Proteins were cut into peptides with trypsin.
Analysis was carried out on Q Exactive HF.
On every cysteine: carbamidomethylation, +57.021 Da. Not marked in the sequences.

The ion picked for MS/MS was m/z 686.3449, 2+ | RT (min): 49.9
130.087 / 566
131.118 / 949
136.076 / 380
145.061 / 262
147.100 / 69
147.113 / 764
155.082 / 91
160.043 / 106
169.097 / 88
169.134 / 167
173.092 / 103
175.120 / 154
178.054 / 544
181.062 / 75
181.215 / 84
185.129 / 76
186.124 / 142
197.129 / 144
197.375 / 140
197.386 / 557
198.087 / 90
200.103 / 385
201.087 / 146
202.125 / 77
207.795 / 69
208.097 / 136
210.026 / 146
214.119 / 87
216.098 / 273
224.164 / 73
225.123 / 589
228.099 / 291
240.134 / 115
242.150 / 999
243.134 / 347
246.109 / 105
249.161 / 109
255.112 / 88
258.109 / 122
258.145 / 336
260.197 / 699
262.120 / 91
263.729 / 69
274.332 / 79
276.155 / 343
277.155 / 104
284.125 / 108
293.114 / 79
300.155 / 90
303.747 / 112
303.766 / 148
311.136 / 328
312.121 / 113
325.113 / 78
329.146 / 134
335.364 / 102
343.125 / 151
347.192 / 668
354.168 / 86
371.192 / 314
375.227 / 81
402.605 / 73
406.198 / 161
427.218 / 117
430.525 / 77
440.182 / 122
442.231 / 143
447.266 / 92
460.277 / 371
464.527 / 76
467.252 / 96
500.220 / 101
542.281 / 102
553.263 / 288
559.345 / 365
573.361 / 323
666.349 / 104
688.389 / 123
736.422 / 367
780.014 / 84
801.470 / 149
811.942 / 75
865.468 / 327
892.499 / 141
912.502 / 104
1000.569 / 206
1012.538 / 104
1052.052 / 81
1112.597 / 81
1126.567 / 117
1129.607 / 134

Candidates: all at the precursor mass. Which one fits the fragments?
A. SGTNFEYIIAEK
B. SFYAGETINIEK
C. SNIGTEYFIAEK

A.

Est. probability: 99%
Interpreted peaks: y1+ +K = 147.11; y2+ +E = 276.16; y3+ +A = 347.19; y4+ +I = 460.28; y5+ +I = 573.36; y6+ +Y = 736.42; y7+ +E = 865.47; y8+ +F = 1012.54; b2+ +SG = 145.06; b3+ +T = 246.11; y1-NH3+ = 130.09; y2-H2O+ = 258.15; b3-H2O+ = 228.10; b4-NH3+ = 343.13; EYI internal = 406.20; FEY internal = 440.18; FEYI internal = 553.26; imm Y = 136.08